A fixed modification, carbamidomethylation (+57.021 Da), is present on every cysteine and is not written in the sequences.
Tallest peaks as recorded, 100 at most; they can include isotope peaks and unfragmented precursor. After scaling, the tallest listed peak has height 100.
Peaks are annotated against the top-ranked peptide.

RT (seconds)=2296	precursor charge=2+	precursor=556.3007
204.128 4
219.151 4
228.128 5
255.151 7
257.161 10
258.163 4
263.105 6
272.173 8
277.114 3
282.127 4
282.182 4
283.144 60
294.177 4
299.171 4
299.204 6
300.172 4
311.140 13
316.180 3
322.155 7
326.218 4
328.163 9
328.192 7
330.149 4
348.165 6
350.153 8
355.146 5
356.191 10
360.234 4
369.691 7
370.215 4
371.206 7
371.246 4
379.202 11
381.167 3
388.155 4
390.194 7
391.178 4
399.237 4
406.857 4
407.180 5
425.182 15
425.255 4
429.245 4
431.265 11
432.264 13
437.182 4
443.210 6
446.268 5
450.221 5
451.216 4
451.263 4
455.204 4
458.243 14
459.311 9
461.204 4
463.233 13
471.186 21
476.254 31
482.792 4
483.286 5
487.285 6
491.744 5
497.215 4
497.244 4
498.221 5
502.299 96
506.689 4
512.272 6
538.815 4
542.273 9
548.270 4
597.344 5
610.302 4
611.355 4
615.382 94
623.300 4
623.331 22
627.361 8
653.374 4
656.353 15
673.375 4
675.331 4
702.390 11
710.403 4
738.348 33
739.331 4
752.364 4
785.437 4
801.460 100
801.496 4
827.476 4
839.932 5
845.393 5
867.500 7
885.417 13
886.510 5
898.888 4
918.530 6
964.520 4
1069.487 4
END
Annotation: {"431.265": "y_5", "502.299": "y_6 +A", "615.382": "y_7 +I", "801.460": "y_8 +W", "964.520": "y_9 +Y", "311.140": "b_2 +FY", "497.215": "b_3 +W", "610.302": "b_4 +I", "738.348": "b_6 +AG", "283.144": "a_2", "272.173": "internal WI-28", "299.171": "internal IAGG", "300.172": "internal WI", "371.206": "internal WIA", "463.233": "internal YWI"}
Best match: FYWIAGGVAK
Certainty: 99%
Modifications: none
Molecular formula: C56H78N12O12
Calculated monoisotopic mass: 1110.5862 Da
Explained intensity: 46%
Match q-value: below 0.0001
Protein: UDP-N-acetylmuramoylalanine--D-glutamate ligase (murD, B8H096)
Protein positions: 360-369
Taxon: Caulobacter vibrioides
Measured neutral mass: 1110.587 Da

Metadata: The biological material was derived from Caulobacter vibrioides NA1000. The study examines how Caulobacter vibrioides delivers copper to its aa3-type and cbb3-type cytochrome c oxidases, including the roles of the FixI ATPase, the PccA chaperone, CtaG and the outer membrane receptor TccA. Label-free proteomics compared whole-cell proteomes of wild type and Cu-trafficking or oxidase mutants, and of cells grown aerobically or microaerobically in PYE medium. Recorded for this sample: strain: NA1000; material: whole cells. Digested with trypsin. Measurements were performed with timsTOF Pro as the instrument.